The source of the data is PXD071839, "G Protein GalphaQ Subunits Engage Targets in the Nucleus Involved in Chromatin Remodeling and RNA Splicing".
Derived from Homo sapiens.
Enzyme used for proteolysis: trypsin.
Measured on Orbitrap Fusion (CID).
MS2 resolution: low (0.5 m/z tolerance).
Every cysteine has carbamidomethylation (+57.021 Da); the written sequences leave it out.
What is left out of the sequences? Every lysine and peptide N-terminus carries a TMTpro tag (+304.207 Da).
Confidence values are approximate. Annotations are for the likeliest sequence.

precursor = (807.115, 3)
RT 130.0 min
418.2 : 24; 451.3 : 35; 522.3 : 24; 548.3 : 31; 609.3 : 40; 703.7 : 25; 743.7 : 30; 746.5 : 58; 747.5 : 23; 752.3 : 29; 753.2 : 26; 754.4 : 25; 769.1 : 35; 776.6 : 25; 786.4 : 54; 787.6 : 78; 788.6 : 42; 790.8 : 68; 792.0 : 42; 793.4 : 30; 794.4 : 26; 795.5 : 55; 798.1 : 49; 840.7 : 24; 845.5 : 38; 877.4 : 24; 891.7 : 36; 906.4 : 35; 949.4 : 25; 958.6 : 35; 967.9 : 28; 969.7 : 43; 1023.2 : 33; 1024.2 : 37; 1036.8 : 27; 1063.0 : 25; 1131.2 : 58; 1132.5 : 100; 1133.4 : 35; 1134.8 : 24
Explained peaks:
451.3,y(1) +K
522.3,y(2) +A
609.3,y(3) +S
746.5,y(4) +H
418.2,b(1) +I
958.6,b(5)
752.3,b(10)²⁺
906.4,b(13)²⁺ +AVH
949.4,b(14)²⁺ +S
845.5,y(5) or b(4)
747.5,y(4)+i
First choice: IWLQLCGAQEAVHSAK
Match probability: 90%
Bonds covered: 7 of 15; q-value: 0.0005; Protein match: NEDD4-binding protein 1 (N4BP1, O75113); Taxon: Homo sapiens; Observed mass: 2418.323 Da